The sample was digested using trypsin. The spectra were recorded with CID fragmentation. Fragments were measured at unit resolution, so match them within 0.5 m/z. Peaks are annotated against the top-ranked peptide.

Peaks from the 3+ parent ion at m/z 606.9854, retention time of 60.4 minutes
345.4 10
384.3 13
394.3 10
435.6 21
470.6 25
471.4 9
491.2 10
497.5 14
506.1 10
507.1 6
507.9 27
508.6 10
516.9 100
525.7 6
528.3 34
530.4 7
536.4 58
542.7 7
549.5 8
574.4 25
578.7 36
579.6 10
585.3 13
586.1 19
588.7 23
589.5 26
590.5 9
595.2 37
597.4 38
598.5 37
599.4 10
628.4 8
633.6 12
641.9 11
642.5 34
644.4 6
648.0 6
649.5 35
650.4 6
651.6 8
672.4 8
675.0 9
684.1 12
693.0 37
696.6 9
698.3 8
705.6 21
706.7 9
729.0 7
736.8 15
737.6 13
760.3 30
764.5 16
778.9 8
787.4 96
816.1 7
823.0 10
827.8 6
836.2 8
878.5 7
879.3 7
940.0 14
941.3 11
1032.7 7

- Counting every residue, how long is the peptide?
  Number of residues: 16.

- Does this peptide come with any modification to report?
  No reportable modification.

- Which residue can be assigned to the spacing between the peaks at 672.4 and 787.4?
  Measured gap 115.0 versus residue mass 115.0: a match to aspartate (D).

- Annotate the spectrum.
  y4 (536.4) | y5 (649.5) | y6 (764.5) | y7 (878.5) | y9^2 (516.9) | y10^2 (574.4) | y14^2 (816.1) | b6 (672.4) | b7 (787.4) | b7^2 (394.3) | b10^2 (528.3) | b11^2 (586.1) | b12^2 (642.5) | b13^2 (693.0) | b15^2 (823.0) | b13-H2O^2 (684.1) | a6 (644.4) | y5+i (650.4)

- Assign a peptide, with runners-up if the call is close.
  STVRDIDPGNDLTFLR
Probability: 0.99

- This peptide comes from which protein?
  Dynein light chain roadblock (CGI_10017923, K1QQC1), residues 62 to 77; it is shared, with other genes numbering 3.

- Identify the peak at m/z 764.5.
  mz=764.5; ion=y6; description=the last 6 residues (DLTFLR), charge 1+